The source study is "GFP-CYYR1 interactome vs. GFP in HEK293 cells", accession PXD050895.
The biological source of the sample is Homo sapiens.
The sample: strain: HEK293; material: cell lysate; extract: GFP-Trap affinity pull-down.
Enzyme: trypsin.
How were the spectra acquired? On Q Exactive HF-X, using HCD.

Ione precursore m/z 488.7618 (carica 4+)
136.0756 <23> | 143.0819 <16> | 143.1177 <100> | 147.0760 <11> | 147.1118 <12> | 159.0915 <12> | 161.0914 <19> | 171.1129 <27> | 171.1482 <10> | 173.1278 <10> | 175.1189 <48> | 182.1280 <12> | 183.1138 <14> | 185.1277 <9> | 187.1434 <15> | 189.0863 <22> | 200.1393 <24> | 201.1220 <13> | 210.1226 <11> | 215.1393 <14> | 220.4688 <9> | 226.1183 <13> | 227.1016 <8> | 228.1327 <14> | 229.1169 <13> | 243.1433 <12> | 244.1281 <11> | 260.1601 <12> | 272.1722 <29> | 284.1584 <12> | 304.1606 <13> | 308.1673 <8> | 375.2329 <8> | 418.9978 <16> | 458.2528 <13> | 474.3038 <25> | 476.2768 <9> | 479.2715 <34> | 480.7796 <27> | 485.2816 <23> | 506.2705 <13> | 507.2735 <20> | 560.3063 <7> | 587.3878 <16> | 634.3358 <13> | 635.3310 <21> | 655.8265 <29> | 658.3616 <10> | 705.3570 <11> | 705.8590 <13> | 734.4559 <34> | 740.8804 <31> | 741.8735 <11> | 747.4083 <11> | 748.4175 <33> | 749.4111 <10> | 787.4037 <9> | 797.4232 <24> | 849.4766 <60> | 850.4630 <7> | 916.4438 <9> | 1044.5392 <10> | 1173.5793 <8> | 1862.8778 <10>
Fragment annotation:
175.1189 y1+
272.1722 y2+
458.2528 y3+
658.3616 y5+
787.4037 y6+
916.4438 y7+
1044.5392 y8+
1173.5793 y9+
655.8265 y10++
705.3570 y11++
740.8804 y12++
797.4232 y13++
171.1129 b2+
143.1177 a2+
159.0915 Imm-W
705.8590 y11++ isotope
Putative peptide: AVSTIAVHEKEESLWPR (very high)
Theoretical neutral mass: 1951.0163 Da; Bonds covered: 13 of 16; Protein: Integrator complex assembly factor WDR73 (WDR73, Q6P4I2); Taxon: Homo sapiens; Precursor neutral mass: 1951.018 Da; Order taken from the database: A1-V2, S3-T4, S13-L14
Further peaks fit a co-eluting peptide: KDFISVLR (2+, m/z 489.29): b2+ 244.1281, y4+ 474.3038, y5+ 587.3878, y6+ 734.4559, y7+ 849.4766